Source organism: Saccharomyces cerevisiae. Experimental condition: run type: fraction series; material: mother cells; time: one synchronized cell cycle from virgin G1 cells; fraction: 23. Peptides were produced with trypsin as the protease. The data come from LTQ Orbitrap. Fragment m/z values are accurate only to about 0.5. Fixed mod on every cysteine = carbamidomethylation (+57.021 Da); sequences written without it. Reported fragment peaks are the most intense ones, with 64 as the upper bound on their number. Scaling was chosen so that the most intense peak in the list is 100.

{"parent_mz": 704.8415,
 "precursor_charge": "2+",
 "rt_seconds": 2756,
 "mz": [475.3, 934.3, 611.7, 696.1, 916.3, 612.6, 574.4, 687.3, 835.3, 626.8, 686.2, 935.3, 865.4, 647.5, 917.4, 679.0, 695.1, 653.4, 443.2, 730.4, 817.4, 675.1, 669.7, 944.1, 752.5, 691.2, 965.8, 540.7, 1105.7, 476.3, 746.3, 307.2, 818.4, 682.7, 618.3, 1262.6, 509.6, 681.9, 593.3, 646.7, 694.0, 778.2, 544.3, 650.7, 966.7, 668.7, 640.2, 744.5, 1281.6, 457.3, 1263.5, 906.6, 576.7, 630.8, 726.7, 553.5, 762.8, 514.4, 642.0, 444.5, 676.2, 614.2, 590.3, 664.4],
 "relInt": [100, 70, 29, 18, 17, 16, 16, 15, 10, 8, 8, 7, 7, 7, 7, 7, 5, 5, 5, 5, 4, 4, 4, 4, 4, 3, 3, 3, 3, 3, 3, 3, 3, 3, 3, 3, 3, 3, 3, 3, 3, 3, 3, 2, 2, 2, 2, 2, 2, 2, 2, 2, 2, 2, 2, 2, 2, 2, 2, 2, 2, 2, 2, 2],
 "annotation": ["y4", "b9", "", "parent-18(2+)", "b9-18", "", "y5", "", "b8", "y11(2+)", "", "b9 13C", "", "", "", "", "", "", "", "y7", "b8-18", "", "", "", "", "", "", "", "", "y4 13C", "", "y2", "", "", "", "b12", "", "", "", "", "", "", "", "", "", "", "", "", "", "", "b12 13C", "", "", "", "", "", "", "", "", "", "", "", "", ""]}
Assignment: GVFSCQGVVPACK (confident, 99%)
Modified residues: only the fixed ones
Monoisotopic mass: 1407.6639 Da
Explained intensity: 56%
Bond coverage: 6 of 12
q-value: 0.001
Precursor neutral mass: 1407.668 Da
Order not fixed by the main ion series: G1-V2, F3-Q6, G7-V8, P10-A11